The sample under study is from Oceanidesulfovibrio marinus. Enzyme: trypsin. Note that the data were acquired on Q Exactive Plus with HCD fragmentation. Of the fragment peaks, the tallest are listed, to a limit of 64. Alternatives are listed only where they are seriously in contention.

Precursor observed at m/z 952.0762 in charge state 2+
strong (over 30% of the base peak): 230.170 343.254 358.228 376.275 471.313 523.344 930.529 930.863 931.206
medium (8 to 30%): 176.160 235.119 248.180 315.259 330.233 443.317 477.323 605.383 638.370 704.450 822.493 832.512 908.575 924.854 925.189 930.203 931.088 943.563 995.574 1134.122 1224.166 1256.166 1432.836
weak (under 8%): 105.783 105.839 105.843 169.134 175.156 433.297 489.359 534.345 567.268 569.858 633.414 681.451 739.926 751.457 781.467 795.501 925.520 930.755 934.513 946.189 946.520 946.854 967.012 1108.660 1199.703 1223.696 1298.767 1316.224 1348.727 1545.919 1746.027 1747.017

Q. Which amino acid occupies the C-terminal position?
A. K = lysine.

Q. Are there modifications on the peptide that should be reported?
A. Yes. The peptide carries the following: a TMT 6/10/11-plex tag on the N-terminus and a TMT 6/10/11-plex tag on K12.

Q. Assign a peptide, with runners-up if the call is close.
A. [TMT6plex]-QLPLNLYQVQTK[TMT6plex]
Match probability: 99%
Not ruled out: nothing close

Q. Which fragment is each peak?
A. y1 +K[TMT6plex] (376.28), y2 +T (477.32), y3 +Q (605.38), y4 +V (704.45), y5 +Q (832.51), y6 +Y (995.57), y7 +L (1108.66), y10 +PLN (1432.84), y11 +L (1545.92), b1 +[TMT6plex]-Q (358.23), b2 +L (471.31), b4 +PL (681.45), b6 +NL (908.58), b8 +YQ (1199.70), b9 +V (1298.77), a1 (330.23), a2 (443.32), precursor-NH3²⁺ (943.56), intact tag (230.17)

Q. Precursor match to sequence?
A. By calculation the m/z is 952.0745, which means an error of +1.8 ppm.

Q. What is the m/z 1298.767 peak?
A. The peak at m/z 1298.767 is the ion b9, which here means the first 9 residues (QLPLNLYQV), charge 1+.

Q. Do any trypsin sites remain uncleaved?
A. None.

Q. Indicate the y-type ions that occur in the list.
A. y1, y2, y3, y4, y5, y6, y7, y10 and y11.